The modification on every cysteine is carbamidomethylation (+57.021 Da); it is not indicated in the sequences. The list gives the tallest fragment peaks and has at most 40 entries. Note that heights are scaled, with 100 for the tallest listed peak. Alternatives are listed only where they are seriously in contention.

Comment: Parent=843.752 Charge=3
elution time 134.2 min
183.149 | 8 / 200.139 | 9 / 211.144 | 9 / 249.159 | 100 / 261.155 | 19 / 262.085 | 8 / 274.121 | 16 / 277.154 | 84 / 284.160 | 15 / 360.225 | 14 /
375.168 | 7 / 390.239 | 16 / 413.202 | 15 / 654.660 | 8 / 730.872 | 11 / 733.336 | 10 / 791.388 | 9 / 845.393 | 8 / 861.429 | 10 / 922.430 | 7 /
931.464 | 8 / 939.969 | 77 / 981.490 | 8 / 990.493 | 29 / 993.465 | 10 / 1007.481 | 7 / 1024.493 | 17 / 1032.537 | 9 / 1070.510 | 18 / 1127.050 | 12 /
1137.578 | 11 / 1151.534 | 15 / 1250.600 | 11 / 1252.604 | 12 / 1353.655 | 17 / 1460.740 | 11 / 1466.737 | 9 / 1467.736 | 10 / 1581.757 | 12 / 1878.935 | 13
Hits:
- IYLCTPSLDLTDIYKEEDVNK	99%
Mods: only the fixed ones
Formula: C112H177N25O39S
Calculated monoisotopic mass: 2528.2356 Da
Organism: Aquifex aeolicus
Precursor neutral mass: 2528.234 Da
Residues whose order the peaks leave open: I1-Y2, P6-L8, E16-D18, N20-K21
Peak annotations: a2+ at 249.159, y2+ at 261.155, CT internal at 262.085, LC internal at 274.121, b2+ at 277.154, y3+ at 360.225, LCT internal at 375.168, b3+ at 390.239, PSLD internal at 413.202, y6+ at 733.336, y13++ at 791.388, y7+ at 861.429, y16-NH3++ at 931.464, y16++ at 939.969, y17-H2O++ at 981.490, y17++ at 990.493, y8+ at 1024.493, y18++ at 1070.510, y19++ at 1127.050, y9+ at 1137.578, y10+ at 1252.604, y11+ at 1353.655, y12+ at 1466.737, y12+ 13C at 1467.736, y13+ at 1581.757, y16+ at 1878.935

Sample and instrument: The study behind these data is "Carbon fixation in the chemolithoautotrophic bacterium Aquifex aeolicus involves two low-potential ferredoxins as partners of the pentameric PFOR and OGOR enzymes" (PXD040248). In terms of species, the sample is from Aquifex aeolicus. The peptides come from proteins digested with trypsin. The instrument was Q Exactive, and the fragmentation method was HCD.